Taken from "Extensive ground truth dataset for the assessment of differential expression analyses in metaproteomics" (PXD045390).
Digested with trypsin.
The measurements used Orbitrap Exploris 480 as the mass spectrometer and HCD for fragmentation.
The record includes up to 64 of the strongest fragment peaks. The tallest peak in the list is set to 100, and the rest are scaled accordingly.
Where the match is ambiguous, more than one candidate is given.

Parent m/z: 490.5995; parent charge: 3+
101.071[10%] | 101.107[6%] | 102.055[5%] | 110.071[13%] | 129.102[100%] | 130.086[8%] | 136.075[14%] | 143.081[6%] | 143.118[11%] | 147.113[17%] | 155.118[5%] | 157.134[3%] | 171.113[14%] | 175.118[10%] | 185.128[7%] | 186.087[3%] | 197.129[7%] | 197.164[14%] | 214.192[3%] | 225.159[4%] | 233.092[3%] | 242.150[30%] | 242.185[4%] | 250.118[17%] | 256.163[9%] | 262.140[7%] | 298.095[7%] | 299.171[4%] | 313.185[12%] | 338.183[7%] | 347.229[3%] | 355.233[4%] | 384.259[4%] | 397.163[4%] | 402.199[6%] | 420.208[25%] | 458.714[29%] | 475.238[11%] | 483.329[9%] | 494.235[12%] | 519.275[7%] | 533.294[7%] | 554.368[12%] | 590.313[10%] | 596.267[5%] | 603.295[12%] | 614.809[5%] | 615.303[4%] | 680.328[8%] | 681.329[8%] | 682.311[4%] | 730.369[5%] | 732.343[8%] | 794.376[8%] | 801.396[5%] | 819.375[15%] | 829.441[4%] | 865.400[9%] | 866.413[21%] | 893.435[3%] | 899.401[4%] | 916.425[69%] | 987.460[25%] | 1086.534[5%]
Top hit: KIAAVAPSEQHYR
Match probability: 99%
Next best: n/a
Bond coverage: 10 of 12; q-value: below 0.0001; Neutral mass: 1468.777 Da; Residues whose order the peaks leave open: K1-I2
Peak annotations:
175.118 → y1
338.183 → y2
475.238 → y3
603.295 → y4
732.343 → y5
819.375 → y6
916.425 → y7
458.714 → y7++
987.460 → y8
494.235 → y8++
1086.534 → y9
614.809 → y11++
242.185 → b2
384.259 → b4
483.329 → b5
554.368 → b6
899.401 → y7-NH3
225.159 → b2-NH3
101.107 → a1
214.192 → a2
242.150 → internal AAV
256.163 → internal IAA
313.185 → internal AAVA
355.233 → internal IAAV
101.071 → Imm-Q
102.055 → Imm-E
110.071 → Imm-H
136.075 → Imm-Y
Another precursor seems to contribute: LGQM[Oxidation]GETVK (2+, m/z 489.75): y1 147.113, b2 171.113, b3 299.171, y3 347.229, y5 533.294, y6 680.328